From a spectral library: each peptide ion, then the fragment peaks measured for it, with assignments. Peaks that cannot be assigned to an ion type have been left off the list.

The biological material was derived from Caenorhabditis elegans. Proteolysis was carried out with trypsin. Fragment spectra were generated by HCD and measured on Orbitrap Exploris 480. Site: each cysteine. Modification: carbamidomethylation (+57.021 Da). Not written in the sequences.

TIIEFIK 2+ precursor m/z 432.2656
120.080 211 immonium F
129.102 335 y1-H2O
130.086 293 y1-NH3
147.112 872 y1
187.143 999 a2
215.138 140 b2
225.122 83 internal IE-H2O
242.184 41 y2-H2O
243.133 220 internal IE
260.196 211 y2
356.216 143 internal IIE
390.200 201 internal IEF
407.263 125 y3
518.296 38 y4-H2O
536.302 87 y4
649.388 501 y5
762.477 52 y6
Probability correct: 99%

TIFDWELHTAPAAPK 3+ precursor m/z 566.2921
120.080 102 immonium F
129.101 92 y1-H2O
130.086 38 y1-NH3
147.112 102 y1
159.091 85 immonium W
187.143 999 a2
215.138 137 b2
226.153 53 y2-H2O
239.113 49 internal HT
242.149 60 y5++
244.164 302 y2
315.202 40 y3
316.128 30 internal WE
396.720 32 y8++
483.289 61 y5
554.328 45 y6
578.225 41 internal FDWE
610.825 74 y11++
655.375 76 y7
668.333 57 y12++
741.870 206 y13++
792.434 111 y8
905.521 57 y9
Probability correct: 99%

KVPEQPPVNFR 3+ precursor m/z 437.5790
120.080 193 immonium F
169.132 45 internal VP-CO
175.118 116 y1
195.112 24 internal PP
197.127 159 internal VP
199.107 76 internal PE-CO
214.118 28 internal VN
227.101 186 internal PE
227.637 31 b4++
228.170 94 b2
283.151 24 b5-NH3++
291.664 29 b5++
311.170 38 internal PVN
316.677 201 y5++
322.184 47 y2
325.222 25 b3
331.679 35 b6-NH3++
355.159 450 internal PEQ
365.204 564 y6++
419.204 42 y3-NH3
454.267 179 b4
535.296 204 y4
554.330 91 a5
565.295 176 b5-NH3
582.321 175 b5
615.324 67 y5-NH3
632.348 999 y5
712.375 53 y6-NH3
729.400 567 y6
840.428 35 y7-NH3
Probability correct: 99%

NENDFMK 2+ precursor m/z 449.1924
120.080 999 immonium F
129.102 842 y1-H2O
130.086 463 y1-NH3
147.112 798 y1
216.096 367 a2
226.082 170 b2-H2O
227.065 132 b2-NH3
244.092 103 b2
278.151 354 y2
377.146 145 internal NDF
425.220 159 y3
540.248 162 y4
637.254 103 y5-NH3
654.285 363 y5
783.334 194 y6
Probability correct: 99%

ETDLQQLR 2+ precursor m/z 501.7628
175.118 999 y1
203.101 170 a2
213.086 153 b2-H2O
271.176 116 y2-NH3
288.202 454 y2
328.112 119 b3-H2O
399.232 78 y3-NH3
416.260 585 y3
459.211 86 b4
492.762 95 p-H2O++
527.290 243 y4-NH3
544.319 869 y4
657.400 372 y5
772.424 592 y6
Probability correct: 99%